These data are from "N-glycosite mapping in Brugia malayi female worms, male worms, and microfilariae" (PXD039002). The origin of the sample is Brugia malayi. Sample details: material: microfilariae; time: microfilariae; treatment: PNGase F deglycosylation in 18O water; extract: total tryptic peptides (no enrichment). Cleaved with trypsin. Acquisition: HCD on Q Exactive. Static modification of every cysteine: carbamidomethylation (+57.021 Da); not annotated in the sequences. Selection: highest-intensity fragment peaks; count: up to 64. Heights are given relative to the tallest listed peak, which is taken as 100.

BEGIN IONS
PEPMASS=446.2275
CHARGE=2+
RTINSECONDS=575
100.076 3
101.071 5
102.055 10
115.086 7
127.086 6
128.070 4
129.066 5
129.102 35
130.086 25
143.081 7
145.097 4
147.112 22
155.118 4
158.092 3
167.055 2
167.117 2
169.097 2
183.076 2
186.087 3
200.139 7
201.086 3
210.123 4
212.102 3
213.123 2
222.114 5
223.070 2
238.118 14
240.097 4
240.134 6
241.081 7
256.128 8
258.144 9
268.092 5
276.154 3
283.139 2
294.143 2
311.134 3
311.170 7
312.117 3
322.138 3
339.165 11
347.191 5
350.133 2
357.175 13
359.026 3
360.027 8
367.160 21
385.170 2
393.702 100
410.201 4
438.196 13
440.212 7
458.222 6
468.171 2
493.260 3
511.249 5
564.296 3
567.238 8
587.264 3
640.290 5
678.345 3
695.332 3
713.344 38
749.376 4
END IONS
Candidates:
  AAANAASSTK - 90%
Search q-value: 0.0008
What each peak is: {"a2+": 115.086, "y1-H2O+": 129.102, "y1-NH3+": 130.086, "b2+": 143.081, "y1+": 147.112, "b4-NH3+": 311.134, "y5+": 493.260, "y6+": 564.296, "y7+": 678.345, "y8+": 749.376}